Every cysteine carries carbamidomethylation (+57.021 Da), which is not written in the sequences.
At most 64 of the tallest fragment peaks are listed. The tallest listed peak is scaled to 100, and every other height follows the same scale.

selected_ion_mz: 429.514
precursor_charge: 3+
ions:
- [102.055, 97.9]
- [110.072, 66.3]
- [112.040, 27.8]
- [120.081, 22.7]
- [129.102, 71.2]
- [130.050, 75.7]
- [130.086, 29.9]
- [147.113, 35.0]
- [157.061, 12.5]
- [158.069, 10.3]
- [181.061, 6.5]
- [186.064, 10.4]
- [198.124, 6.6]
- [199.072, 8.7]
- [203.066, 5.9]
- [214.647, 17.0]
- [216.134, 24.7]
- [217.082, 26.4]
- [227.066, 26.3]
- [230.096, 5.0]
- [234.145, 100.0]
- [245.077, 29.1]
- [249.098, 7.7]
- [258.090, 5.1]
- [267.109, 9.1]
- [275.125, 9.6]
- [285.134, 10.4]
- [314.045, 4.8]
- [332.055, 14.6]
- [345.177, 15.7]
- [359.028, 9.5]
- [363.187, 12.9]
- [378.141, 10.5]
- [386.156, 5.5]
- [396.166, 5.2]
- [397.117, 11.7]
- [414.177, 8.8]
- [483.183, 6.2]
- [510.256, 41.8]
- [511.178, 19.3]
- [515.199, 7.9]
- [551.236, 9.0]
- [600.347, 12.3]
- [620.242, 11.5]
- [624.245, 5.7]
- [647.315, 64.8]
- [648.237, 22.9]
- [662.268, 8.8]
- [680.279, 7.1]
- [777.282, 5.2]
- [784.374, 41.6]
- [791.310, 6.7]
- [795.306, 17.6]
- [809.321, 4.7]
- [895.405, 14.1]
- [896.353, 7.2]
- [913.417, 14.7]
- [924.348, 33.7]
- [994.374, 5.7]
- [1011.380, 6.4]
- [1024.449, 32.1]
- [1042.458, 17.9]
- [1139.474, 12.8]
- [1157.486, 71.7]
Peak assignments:
y1 +K 147.11
y2 +S 234.15
y3 +E 363.19
y4 +F 510.26
y5 +H 647.32
y6 +H 784.37
y7 +E 913.42
y8 +E 1042.46
y9 +D 1157.49
b1 +[Acetyl]-S 130.05
b2 +D 245.08
b6 777.28
b7 +F 924.35
y1-18 129.10
y1-17 130.09
y2-18 216.13
y3-18 345.18
y7-18 895.41
y8-18 1024.45
y9-18 1139.47
b2-18 227.07
a1 102.06
a2 217.08
a7 896.35
internal-EH-18 249.10
internal-EH 267.11
internal-HH 275.13
internal-HF 285.13
internal-HFE-18 396.17
internal-HFE 414.18
internal-DEEH 511.18
internal-EHHF 551.24
imm H 110.07
imm F 120.08
Putative peptide: [Acetyl]-SDEEHHFESK
Est. probability: 99%
Mods: acetylation on the N-terminus
Theoretical neutral mass: 1285.5211 Da
Intensity explained: 78%
Neutral mass: 1285.520 Da

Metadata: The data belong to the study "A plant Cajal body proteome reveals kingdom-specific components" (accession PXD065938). Species: Nicotiana benthamiana. Experimental condition: material: leaf; extract: streptavidin-enriched biotinylated proteins; treatment: biotin labelling; method: Q Exactive HF, top7; pooled peak list. Proteolysis: trypsin. Where isotope peaks gave a fragment's charge, it was converted to its singly charged m/z.